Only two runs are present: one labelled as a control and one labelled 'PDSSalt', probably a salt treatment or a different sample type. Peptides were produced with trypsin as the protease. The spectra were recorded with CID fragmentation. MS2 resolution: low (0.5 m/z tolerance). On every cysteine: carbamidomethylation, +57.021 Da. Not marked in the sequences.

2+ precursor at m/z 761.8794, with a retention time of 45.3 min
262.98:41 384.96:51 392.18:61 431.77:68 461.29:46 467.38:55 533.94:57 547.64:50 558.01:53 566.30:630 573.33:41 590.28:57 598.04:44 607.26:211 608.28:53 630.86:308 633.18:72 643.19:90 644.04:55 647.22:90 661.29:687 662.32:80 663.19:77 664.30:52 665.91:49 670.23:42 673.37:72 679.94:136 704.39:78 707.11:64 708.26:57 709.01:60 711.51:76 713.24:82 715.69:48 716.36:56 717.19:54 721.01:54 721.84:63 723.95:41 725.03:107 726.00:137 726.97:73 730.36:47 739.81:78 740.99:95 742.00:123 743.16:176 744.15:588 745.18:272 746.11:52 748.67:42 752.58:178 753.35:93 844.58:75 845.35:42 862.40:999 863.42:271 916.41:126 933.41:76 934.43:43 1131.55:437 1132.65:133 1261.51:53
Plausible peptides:
* VYEPTAPSAPSTFR (90%)
PTMs: none; Intensity explained: 53%; Bonds covered: 5 of 13; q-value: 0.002; Precursor neutral mass: 1521.744 Da; Residues the ladder does not order: V1-Y2, P4-T5, P7-A9, P10-R14
What each peak is: 862.40: y8; 661.29: b6; 566.30: y11++; 1131.55: y11; 630.86: y12++; 863.42: y8 M+1; 607.26: y5; 1132.65: y11 M+1; 916.41: b9; 643.19: b6-H2O; 662.32: b6 M+1; 933.41: y9; 431.77: y8++; 392.18: b3; 467.38: y9++; 608.28: y5 M+1; 730.36: a7; 461.29: a4; 934.43: y9 M+1; 262.98: b2